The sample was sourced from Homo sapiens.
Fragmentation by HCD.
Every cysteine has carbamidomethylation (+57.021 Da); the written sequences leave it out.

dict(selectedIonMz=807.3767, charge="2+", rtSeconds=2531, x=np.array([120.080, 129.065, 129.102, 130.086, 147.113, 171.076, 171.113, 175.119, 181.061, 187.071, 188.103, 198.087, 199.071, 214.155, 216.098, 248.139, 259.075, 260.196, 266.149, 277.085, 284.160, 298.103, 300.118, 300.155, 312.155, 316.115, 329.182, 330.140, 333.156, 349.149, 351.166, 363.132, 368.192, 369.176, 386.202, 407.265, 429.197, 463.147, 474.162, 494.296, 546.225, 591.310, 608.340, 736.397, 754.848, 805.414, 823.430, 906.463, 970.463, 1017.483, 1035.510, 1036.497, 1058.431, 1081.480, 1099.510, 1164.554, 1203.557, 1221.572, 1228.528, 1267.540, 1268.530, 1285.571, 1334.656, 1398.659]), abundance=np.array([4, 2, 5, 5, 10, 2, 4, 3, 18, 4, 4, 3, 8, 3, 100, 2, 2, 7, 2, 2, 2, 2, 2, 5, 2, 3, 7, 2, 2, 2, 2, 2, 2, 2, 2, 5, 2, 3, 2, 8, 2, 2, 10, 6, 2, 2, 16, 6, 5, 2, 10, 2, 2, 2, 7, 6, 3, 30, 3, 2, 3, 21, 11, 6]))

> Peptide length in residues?
Residue count: 14.

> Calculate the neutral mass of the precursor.
From (m/z − 1.00728) × 2 we get 1612.739 Da.

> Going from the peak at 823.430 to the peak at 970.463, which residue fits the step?
gap=147.033; residue=methionine (M) with oxidation; residue mass=147.035

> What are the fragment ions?
- 147.113: y1
- 260.196: y2
- 407.265: y3
- 494.296: y4
- 608.340: y5
- 736.397: y6
- 823.430: y7
- 970.463: y8
- 1099.510: y9
- 1285.571: y11
- 1398.659: y12
- 216.098: b2
- 329.182: b3
- 386.202: b4
- 129.102: y1-H2O
- 130.086: y1-NH3
- 591.310: y5-NH3
- 805.414: y7-H2O
- 906.463: y8-CH4SO
- 1035.510: y9-CH4SO
- 1164.554: y10-CH4SO
- 1221.572: y11-CH4SO
- 1334.656: y12-CH4SO
- 754.848: y13-H2O^2
- 198.087: b2-H2O
- 199.071: b2-NH3
- 312.155: b3-NH3
- 368.192: b4-H2O
- 369.176: b4-NH3
- 188.103: a2
- 171.113: int IG
- 187.071: int GE
- 259.075: int EM[Oxidation]-H2O
- 277.085: int EM[Oxidation]
- 298.103: int GEE-H2O
- 300.155: int IGE
- 316.115: int GEE
- 330.140: int SQN
- 349.149: int NSF
- 363.132: int M[Oxidation]SQ
- 429.197: int IGEE
- 463.147: int GEEM[Oxidation]
- 120.080: Imm-F

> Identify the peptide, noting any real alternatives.
SQIGEEM[Oxidation]SQNSFIK
Estimated probability: 0.99

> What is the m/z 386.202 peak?
m/z 386.202 = b4; the first 4 residues (SQIG), charge 1+.

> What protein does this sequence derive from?
Apoptotic chromatin condensation inducer in the nucleus (ACIN1, Q9UKV3), residues 125 to 138.

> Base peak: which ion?
m/z: 216.098 | Ion: b2 | Description: the first 2 residues (SQ), charge 1+

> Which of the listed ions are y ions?
y1, y2, y3, y4, y5, y6, y7, y8, y9, y11 and y12.